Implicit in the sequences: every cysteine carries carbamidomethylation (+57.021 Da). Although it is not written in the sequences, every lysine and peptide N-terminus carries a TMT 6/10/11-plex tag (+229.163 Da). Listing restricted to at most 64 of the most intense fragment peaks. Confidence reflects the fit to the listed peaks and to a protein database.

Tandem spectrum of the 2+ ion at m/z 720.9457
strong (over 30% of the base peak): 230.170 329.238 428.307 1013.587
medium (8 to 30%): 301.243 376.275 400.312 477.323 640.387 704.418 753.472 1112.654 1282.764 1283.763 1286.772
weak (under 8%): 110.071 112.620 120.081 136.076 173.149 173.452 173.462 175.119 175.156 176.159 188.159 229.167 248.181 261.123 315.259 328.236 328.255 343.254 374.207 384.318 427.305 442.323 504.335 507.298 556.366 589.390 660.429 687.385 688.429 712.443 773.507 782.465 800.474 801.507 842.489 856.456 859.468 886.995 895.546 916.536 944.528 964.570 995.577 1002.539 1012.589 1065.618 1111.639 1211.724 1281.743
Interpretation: VVPYLYTK
Probability correct: 99%
Not ruled out: -
Chemical formula: C65[13C]8H115N11[15N]2O16; Calculated mass: 1439.8794 Da; Explained intensity: 71%; Bonds covered: 7 of 7; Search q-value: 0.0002; Protein match: Androglobin (ADGB, Q8N7X0); Stretches of unproven order: none
Assigned peaks:
m/z 136.08: immonium Y
m/z 230.17: whole tag
m/z 261.12: internal-PY
m/z 301.24: a1
m/z 329.24: b1
m/z 374.21: internal-PYL
m/z 376.28: y1
m/z 400.31: a2
m/z 428.31: b2
m/z 477.32: y2
m/z 507.30: y6(2+)
m/z 640.39: y3
m/z 660.43: a4
m/z 688.43: b4
m/z 753.47: y4
m/z 773.51: a5
m/z 801.51: b5
m/z 916.54: y5
m/z 964.57: b6
m/z 995.58: y6-H2O
m/z 1013.59: y6
m/z 1065.62: b7
m/z 1112.65: y7

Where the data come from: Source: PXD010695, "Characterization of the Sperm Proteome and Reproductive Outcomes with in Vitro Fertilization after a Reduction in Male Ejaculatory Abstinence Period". Sample species: Homo sapiens. The study asks why semen from a short ejaculatory abstinence gives better sperm quality and IVF outcomes. Normal men gave a semen sample after 3–7 days of abstinence and a second one after 1–3 hours, and sperm proteomes and protein lysine modifications were compared between the two abstinence periods. The sample: material: sperm from semen; clinical group: normal. The digestion used trypsin. Fragmentation: HCD; instrument: Orbitrap Fusion.